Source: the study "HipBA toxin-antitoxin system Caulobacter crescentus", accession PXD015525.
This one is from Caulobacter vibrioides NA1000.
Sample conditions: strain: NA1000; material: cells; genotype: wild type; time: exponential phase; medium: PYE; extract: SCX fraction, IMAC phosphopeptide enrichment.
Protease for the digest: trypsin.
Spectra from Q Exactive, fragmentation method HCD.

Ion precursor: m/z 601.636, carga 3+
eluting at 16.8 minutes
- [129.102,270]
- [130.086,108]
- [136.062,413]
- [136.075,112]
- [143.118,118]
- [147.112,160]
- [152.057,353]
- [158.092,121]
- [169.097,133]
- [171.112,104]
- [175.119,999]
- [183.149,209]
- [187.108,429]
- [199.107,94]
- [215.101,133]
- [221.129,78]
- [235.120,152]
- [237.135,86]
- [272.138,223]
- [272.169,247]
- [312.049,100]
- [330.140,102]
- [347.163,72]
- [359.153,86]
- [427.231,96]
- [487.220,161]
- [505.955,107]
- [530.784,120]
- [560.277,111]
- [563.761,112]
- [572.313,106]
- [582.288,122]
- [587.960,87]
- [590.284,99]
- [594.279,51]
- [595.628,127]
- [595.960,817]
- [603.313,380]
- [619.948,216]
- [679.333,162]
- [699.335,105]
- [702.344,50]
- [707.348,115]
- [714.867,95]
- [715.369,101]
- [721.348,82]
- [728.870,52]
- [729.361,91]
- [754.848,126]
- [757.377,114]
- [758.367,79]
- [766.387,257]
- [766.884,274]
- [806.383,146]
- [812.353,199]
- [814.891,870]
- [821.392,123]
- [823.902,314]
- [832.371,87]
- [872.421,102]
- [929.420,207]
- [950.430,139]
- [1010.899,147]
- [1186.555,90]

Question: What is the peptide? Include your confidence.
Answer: RDQSIPRENFNVGDR
Estimated confidence: confident, 99%

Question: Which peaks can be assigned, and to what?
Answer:
158.092	y1-NH3
175.119	y1
272.138	b2
330.140	y3-NH3
347.163	y3
427.231	b7++
487.220	b4
560.277	y5
595.628	p-H2O+++
595.960	p-NH3+++
679.333	b11++
702.344	y12++
707.348	y6
728.870	b12++
757.377	b13++
766.387	y13++
766.884	y13++ M+1
806.383	b14-NH3++
814.891	b14++
821.392	y7
823.902	y14++
950.430	y8
1186.555	y10-NH3

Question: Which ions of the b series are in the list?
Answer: b2, b4, b7, b11, b12, b13 and b14.

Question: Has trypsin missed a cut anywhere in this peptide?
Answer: Number missed: 2, directly after R1 and R7.

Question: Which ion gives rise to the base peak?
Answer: What appears at m/z 175.119 is y1, namely the last residue (R), charge 1+.

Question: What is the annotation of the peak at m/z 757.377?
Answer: At m/z 757.377: b13++, corresponding to the first 13 residues (RDQSIPRENFNVG), charge 2+.